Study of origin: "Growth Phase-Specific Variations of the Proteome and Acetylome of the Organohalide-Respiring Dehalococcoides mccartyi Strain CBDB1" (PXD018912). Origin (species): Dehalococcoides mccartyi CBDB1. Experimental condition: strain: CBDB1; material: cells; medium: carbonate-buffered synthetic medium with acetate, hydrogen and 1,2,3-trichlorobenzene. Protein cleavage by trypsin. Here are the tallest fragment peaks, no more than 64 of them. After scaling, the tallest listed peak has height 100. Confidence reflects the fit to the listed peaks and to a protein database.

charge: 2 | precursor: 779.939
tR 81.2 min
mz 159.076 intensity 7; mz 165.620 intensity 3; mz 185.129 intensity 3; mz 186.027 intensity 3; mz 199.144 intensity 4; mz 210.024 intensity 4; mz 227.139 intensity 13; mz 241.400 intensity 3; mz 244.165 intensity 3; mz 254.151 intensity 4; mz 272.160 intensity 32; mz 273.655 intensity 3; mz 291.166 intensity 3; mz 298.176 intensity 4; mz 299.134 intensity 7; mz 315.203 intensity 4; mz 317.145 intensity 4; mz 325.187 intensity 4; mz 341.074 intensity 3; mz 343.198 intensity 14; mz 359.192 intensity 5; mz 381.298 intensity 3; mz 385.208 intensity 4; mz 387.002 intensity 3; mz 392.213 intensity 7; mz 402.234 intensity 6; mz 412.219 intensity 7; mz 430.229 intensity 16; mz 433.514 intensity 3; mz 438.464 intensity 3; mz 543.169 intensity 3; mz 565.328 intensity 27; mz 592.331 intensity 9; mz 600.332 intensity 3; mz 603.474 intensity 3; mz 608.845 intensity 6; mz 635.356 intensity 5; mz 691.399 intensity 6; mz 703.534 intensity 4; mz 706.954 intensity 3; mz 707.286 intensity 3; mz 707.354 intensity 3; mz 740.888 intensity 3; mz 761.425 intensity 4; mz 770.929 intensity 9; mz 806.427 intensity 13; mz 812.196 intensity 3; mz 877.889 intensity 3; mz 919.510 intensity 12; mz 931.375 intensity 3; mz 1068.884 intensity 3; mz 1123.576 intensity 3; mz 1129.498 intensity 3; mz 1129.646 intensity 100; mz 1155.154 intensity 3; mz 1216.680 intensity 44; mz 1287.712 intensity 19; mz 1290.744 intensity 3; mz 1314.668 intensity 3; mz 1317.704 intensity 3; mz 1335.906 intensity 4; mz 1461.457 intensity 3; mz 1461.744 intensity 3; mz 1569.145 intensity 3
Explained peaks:
- 1129.646: y11
- 1216.680: y12
- 272.160: b3
- 565.328: y11^2
- 1287.712: y13
- 430.229: b5
- 343.198: b4
- 806.427: y8
- 919.510: y9
- 770.929: prec-18^2
- 592.331: y6
- 159.076: b2
- 412.219: b5-18
- 392.213: y4
- 608.845: y12^2
- 691.399: y7
- 402.234: a5
- 635.356: y13-18^2
- 359.192: int SITG
- 315.203: a4
- 298.176: int SPL
- 254.151: b3-18
- 325.187: b4-18
- 600.332: y12-17^2
- 244.165: a3
- 185.129: int AL
- 291.166: y3
Putative peptide: SALASPLLDVSITGSK (99%)
Modified residues: none
Calculated mass: 1557.8614 Da
Explained intensity: 73%
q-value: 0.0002
Stretches of unproven order: S1-A2, P6-L7, S11-I12, G14-K16